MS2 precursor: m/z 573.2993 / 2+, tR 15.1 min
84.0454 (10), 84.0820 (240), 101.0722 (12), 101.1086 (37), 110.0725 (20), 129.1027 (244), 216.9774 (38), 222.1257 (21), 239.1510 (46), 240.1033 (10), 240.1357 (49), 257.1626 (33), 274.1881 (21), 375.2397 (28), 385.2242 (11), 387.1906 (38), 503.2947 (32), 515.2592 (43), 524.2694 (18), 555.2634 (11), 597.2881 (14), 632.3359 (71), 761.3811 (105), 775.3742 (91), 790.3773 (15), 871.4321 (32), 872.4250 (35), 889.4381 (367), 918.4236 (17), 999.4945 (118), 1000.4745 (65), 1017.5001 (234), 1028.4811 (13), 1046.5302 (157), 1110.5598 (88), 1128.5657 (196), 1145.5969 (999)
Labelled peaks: y2 +RV = 274.1881, y3 +T = 375.2397, y4 +Q = 503.2947, y5 +E = 632.3359, y6 +E = 761.3811, y7 +Q = 889.4381, y8 +Q = 1017.5001, b2 +KQ = 257.1626, b3 +Q = 385.2242, b7 = 872.4250, y7-H2O = 871.4321, y8-H2O = 999.4945, y8-NH3 = 1000.4745, b2-H2O = 239.1510, b2-NH3 = 240.1357, a1 = 101.1086, prec = 1145.5969, internal-EQTR = 515.2592, imm E-H2O = 84.0454, imm K-NH3 = 84.0820, imm Q = 101.0722
ID: KQQEEQTRV (99%)
Elemental formula: C46H80N16O18 | Calculated mass: 1144.5836 Da | Explained intensity: 72% | Bond coverage: 7 of 8 | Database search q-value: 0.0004 | Protein: Centrosomal protein of 55 kDa (CEP55, Q53EZ4) | Position in protein: 341-349 | Protein's organism: Homo sapiens | Neutral mass: 1144.584 Da

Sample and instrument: Sample: Homo sapiens. The sample: extract: MHC class I immunoprecipitated peptides. The peptides were not produced by a protease digestion step. The instrument used was orbitrap.